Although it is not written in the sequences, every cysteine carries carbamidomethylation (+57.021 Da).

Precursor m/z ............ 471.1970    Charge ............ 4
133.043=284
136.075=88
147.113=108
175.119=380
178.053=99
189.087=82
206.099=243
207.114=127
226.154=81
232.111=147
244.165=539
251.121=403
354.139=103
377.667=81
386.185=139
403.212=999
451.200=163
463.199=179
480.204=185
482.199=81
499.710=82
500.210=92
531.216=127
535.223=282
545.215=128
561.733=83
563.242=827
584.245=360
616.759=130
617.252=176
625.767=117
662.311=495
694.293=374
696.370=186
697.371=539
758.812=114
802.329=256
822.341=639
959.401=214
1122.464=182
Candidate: MFSEHQYHCVCPMR
Estimated confidence: 0.99
Calculated mass: 1880.7579 Da
Bonds covered: 12 of 13
Measured neutral mass: 1880.759 Da
Fragment ions: 175.119 y1, 403.212 y3, 563.242 y4, 662.311 y5, 822.341 y6, 959.401 y7, 480.204 y7++, 1122.464 y8, 561.733 y8++, 625.767 y9++, 694.293 y10++, 463.199 y10+++, 758.812 y11++, 802.329 y12++, 535.223 y12+++, 584.245 y13+++, 386.185 y3-NH3, 617.252 y9-NH3++, 251.121 a2, 354.139 internal SEH, 482.199 internal SEHQ, 133.043 C(cam) immonium, 136.075 Y immonium

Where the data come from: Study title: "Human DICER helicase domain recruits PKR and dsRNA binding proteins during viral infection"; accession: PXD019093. The sample originates from Homo sapiens. Conditions of this sample: material: cell lysate; treatment: Sindbis virus (SINV-GFP) infection; extract: anti-HA immunoprecipitation. The measurements were made on Q Exactive.